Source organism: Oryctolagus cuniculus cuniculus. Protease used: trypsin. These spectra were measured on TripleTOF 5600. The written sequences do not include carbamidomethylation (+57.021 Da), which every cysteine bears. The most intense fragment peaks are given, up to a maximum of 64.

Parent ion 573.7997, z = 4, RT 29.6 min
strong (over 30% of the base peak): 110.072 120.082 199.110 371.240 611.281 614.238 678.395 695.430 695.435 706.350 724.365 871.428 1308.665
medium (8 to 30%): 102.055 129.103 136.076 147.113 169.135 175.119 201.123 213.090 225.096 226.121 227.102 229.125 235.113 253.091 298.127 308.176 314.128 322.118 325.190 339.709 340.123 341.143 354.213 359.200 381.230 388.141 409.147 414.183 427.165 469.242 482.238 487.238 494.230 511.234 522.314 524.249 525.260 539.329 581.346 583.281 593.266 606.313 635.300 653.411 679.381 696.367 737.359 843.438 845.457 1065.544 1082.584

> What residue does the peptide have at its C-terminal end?
R = arginine.

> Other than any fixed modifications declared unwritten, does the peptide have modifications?
No, there is none to report.

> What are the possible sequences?
  ALSHDSIFIPESGQDPARPVR, almost certain

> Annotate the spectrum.
102.055: Imm-E, 110.072: Imm-H, 120.082: Imm-F, 175.119: y1, 199.110: int PE-CO, 201.123: int LS, 213.090: int DP, 227.102: int PE, 253.091: int HD, 322.118: int SHD-H2O, 339.709: y6-NH3^2, 340.123: int SHD, 354.213: y3-NH3, 371.240: y3, 524.249: b5, 581.346: y5-NH3, 583.281: a6, 593.266: b6-H2O, 606.313: y11^2, 611.281: b6, 678.395: y6-NH3, 695.430: y6, 696.367: a7, 706.350: b7-H2O, 724.365: b7, 843.438: a8, 871.428: b8, 1065.544: y10-NH3, 1082.584: y10, 1308.665: y12

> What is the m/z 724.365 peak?
You are looking at b7 at m/z 724.365, which corresponds to the first 7 residues (ALSHDSI), charge 1+.

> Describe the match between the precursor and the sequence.
From the calculated m/z, 573.7987, an error of +1.7 ppm follows.

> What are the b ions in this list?
b5, b6, b7 and b8.

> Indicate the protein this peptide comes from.
CRACD like (CRACDL, A0A5F9DUL1), residues 90 to 110.